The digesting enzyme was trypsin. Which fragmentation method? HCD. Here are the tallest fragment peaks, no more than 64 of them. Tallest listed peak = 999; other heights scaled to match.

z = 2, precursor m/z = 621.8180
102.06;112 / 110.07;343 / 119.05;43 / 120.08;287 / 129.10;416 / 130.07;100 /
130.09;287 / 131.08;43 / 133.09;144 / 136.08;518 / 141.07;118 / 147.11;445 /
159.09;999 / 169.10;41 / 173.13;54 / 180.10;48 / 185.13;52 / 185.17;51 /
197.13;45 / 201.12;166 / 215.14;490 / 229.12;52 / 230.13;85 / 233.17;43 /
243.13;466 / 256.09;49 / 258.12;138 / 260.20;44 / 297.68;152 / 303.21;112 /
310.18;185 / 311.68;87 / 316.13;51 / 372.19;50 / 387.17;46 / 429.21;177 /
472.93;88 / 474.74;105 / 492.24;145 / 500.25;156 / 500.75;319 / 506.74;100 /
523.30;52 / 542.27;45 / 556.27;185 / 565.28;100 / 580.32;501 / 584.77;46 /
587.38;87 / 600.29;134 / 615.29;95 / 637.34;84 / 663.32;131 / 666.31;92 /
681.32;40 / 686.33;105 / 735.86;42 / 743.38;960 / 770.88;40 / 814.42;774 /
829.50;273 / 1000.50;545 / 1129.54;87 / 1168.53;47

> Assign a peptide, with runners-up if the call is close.
- LEWAYGYRGK (0.98)

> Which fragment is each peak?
{"147.11": "y1", "523.30": "y4", "580.32": "y5", "743.38": "y6", "372.19": "y6^2+", "814.42": "y7", "1000.50": "y8", "500.75": "y8^2+", "1129.54": "y9", "565.28": "y9^2+", "243.13": "b2", "429.21": "b3", "500.25": "b4", "663.32": "b5", "129.10": "y1-H2O", "130.09": "y1-NH3", "492.24": "y8-NH3^2+", "556.27": "y9-H2O^2+", "215.14": "a2", "230.13": "internal WA-CO", "258.12": "internal WA", "316.13": "internal EW", "387.17": "internal EWA", "102.06": "imm E", "136.08": "imm Y", "159.09": "imm W"}